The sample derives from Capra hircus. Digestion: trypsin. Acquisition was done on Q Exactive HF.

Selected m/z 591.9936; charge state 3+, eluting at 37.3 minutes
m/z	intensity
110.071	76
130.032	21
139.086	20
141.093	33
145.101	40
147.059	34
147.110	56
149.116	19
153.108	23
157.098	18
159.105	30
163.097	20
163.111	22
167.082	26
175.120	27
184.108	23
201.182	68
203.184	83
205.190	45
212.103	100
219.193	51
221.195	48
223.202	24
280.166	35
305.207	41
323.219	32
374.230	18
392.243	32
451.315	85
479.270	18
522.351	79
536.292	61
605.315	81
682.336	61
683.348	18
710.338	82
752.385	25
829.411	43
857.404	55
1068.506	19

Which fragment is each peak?
451.315 -> y1+ +K[iTRAQ8plex], 522.351 -> y2+ +A, 392.243 -> b1+ +[iTRAQ8plex]-S, 479.270 -> b2+ +S, 536.292 -> b3+ +G, 710.338 -> b4+ +C[Propionamide], 857.404 -> b5+ +F, 1068.506 -> b7+ +PN, 683.348 -> y10-NH3++, 829.411 -> a5+

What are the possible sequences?
[iTRAQ8plex]-SSGC[Propionamide]FPNIAAK[iTRAQ8plex]
Est. probability: 90%

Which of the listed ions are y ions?
y1 and y2.

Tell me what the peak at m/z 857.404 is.
m/z 857.404 is identified as b5+, representing the first 5 residues (SSGCF), charge 1+.

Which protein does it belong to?
K Homology domain-containing protein (A0A8C2SK03), residues 468 to 478 (not unique: other genes encoding it, 2).